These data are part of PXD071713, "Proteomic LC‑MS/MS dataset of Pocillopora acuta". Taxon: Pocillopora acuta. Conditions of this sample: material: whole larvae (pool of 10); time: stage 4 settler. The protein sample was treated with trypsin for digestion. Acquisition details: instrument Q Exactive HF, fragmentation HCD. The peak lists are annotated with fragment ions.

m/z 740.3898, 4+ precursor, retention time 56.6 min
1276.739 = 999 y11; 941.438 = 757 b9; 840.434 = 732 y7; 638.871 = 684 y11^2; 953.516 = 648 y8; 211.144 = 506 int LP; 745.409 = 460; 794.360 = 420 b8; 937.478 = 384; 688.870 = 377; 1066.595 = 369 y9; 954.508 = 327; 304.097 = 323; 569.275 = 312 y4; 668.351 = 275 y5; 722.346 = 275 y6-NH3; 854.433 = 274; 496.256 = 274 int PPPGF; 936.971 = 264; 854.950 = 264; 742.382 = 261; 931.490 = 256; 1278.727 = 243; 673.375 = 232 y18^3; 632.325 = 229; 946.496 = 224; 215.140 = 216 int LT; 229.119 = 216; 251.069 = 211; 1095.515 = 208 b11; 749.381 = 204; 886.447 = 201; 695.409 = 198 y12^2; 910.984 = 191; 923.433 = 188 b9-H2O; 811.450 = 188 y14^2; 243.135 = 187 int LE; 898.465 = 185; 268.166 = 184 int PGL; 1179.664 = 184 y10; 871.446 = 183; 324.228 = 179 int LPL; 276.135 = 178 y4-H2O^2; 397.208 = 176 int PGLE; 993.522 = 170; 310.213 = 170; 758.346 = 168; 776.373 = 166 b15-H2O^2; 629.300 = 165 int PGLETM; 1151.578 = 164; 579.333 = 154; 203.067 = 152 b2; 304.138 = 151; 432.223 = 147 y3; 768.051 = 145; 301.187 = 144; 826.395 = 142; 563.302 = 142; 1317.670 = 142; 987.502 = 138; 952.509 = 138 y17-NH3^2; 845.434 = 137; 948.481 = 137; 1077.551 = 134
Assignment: DSDKPPPGFPGLETMLPLLLTAVHQER - 99%
Modifications: none
Elemental formula: C133H212N34O40S
Bonds covered: 14 of 26
Neutral mass: 2957.530 Da
Order taken from the database: D1-S2, D3-G8, P10-G11, L12-E13, T14-M15, T21-A22, Q25-R27